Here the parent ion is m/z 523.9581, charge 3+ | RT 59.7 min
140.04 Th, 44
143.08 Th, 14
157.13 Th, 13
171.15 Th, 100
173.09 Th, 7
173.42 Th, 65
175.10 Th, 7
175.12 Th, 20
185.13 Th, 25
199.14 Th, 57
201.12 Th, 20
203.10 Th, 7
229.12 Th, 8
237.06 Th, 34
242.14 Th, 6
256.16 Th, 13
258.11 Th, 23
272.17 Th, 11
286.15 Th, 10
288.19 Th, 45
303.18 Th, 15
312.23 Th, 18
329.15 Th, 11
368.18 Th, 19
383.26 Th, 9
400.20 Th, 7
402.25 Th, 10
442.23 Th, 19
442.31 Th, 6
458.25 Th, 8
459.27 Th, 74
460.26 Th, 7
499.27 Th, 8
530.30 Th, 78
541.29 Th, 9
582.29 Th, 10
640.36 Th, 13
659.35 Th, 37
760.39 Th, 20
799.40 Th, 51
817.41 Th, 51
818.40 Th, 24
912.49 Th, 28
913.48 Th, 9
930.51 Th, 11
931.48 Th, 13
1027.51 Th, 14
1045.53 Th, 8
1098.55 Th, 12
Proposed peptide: VVLAAADLGTEAGVQR
Conf.: 0.99
Backbone bonds with an ion: 13 of 15; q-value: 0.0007; Measured neutral mass: 1568.852 Da; Stretches of unproven order: none
Peaks accounted for: 143.08 int(AA); 157.13 int(LA-CO); 171.15 a(2); 175.12 y(1); 185.13 int(LA); 199.14 b(2); 201.12 int(DL-CO); 229.12 int(DL); 256.16 int(LAA); 258.11 int(AAD); 286.15 y(2)-NH3; 303.18 y(2); 312.23 b(3); 329.15 int(AAAD); 383.26 b(4); 400.20 y(8)-H2O²⁺; 402.25 y(3); 459.27 y(4); 530.30 y(5); 640.36 b(7); 659.35 y(6); 760.39 y(7); 799.40 y(8)-H2O; 817.41 y(8); 912.49 y(9)-H2O; 913.48 y(9)-NH3; 930.51 y(9); 1027.51 y(10)-H2O; 1045.53 y(10); 1098.55 y(11)-H2O

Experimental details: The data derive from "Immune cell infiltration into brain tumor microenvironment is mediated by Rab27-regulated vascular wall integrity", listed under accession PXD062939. The sample was sourced from Mus musculus. Brains digested with collagenase/dispase, Percoll cleanup, anti-CD31-APC FACS sorting into RIPA lysis buffer; label-free LC-MS/MS on Orbitrap Fusion (MS1 120k, HCD MS2 15k), Mascot search, Scaffold spectral counting. The sample: genotype: Rab27a/b double heterozygous; time: 3 months of age. The peptides result from digestion with trypsin. Instrument = Orbitrap Fusion.